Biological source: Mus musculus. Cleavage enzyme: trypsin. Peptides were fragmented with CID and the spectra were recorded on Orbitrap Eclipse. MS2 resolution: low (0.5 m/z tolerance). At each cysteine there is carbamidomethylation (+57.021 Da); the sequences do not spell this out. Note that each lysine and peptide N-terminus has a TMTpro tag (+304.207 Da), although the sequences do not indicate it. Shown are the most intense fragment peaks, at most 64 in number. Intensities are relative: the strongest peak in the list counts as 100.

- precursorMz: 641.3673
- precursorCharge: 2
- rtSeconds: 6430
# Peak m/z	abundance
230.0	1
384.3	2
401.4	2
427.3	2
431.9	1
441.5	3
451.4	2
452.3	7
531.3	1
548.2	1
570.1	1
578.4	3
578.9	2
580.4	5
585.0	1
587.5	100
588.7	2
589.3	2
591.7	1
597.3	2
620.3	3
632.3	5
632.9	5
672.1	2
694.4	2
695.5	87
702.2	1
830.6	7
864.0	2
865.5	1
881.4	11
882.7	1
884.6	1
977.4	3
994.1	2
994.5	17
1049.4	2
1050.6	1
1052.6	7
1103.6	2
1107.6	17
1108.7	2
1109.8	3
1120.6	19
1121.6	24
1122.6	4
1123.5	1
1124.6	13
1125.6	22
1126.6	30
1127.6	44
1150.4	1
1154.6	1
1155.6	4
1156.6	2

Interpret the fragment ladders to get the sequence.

Precursor m/z 641.3673, charge 2+, neutral mass 1280.720 Da.

b series | from N-terminus | start H+ (1.007):
b1 452.3: +451.3 = F with the terminal +304.21
b2 580.4: +128.1 = Q
b3 695.5: +115.1 = D
b4 881.4: +185.9 = W
b5 994.5: +113.1 = L/I
b6 1107.6: +113.1 = L/I
Difference between MH+ less water and the last b ion: 156.1 = R

The peptide FQDWLLR is the match, with a theoretical mass of 1280.720 Da. The masses do not tell L from I, so that choice is not read from the ladders.

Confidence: confident
Assignments: 587.5: y(4) | 695.5: b(3) | 994.5: b(5) | 1107.6: b(6) | 881.4: b(4) | 452.3: b(1) | 830.6: y(6) | 580.4: b(2) | 632.3: precursor-18^2 | 977.4: b(5)-17 | 1108.7: b(6) M+1